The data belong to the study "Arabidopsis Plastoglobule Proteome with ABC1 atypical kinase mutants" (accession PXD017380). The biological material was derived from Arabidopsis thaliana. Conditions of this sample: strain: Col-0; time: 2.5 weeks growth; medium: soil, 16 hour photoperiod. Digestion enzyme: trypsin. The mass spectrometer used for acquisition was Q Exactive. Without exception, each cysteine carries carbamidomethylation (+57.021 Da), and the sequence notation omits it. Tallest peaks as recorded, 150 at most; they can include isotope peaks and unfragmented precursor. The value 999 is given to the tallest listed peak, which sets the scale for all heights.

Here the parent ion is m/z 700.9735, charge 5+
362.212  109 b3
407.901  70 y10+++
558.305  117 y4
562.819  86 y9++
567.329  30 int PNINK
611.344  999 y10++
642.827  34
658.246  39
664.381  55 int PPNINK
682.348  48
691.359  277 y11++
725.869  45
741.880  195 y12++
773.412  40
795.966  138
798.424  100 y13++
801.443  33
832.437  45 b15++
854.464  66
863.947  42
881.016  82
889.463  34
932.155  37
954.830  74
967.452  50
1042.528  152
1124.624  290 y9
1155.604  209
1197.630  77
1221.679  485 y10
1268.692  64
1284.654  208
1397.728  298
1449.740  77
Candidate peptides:
- TLFFLSDDSTLRPVAIELTCPPNINKPQWK (90%)
Modifications: only the fixed ones
Molecular formula: C160H250N40O46S
Mass error: +3.9 ppm
Precursor neutral mass: 3499.831 Da